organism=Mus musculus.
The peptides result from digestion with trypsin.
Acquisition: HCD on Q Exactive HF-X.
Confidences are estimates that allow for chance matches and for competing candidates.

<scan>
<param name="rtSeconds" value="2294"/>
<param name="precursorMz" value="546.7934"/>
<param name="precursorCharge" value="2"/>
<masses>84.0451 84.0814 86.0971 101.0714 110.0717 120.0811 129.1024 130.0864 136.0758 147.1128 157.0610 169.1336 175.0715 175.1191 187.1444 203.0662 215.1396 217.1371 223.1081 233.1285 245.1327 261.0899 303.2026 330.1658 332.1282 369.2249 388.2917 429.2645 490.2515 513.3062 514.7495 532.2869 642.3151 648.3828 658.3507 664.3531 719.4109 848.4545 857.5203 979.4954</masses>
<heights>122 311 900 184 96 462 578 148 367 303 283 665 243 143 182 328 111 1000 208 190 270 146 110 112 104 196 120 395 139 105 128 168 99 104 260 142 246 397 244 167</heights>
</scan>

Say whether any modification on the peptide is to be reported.
Modifications to report: none.

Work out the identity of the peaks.
m/z 147.11: y1
m/z 388.29: y3
m/z 719.41: y6
m/z 848.45: y7
m/z 979.50: y8
m/z 490.25: y8(2+)
m/z 245.13: b2
m/z 129.10: y1-H2O
m/z 130.09: y1-NH3
m/z 217.14: a2
m/z 332.13: internal MEA
m/z 84.05: Imm-E-H2O
m/z 84.08: Imm-K-NH3
m/z 86.10: Imm-L/I

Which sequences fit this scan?
  IMEAMEKLK, very high

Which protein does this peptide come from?
Peptidyl-prolyl cis-trans isomerase NIMA-interacting 4 (Pin4, Q9CWW6), residues 51 to 59.